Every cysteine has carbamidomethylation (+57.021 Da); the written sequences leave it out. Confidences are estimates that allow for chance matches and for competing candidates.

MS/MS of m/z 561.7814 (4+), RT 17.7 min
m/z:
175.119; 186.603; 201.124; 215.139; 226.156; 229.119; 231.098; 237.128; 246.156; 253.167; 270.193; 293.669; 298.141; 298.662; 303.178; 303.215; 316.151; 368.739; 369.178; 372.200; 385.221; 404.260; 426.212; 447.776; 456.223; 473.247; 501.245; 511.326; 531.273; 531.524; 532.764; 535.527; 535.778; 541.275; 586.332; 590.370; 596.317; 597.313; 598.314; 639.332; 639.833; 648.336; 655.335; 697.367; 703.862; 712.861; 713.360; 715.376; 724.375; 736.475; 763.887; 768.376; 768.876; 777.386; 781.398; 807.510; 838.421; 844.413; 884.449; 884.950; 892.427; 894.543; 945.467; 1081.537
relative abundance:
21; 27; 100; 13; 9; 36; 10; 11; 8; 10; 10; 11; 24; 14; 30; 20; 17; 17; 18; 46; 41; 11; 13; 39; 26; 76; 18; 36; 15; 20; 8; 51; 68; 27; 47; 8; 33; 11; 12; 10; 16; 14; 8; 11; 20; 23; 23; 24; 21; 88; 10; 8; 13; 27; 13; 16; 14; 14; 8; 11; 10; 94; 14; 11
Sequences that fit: not identified
Observed mass: 2243.096 Da

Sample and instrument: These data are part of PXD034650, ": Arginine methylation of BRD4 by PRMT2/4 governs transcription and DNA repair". This sample is of Homo sapiens origin. The sample: strain: HEK293T; material: Myc-BRD4 immunoprecipitate gel band; genotype: overexpression of Myc-BRD4. Protein digestion was performed with trypsin. The mass spectrometer used was Orbitrap Fusion Lumos, with HCD as the fragmentation method.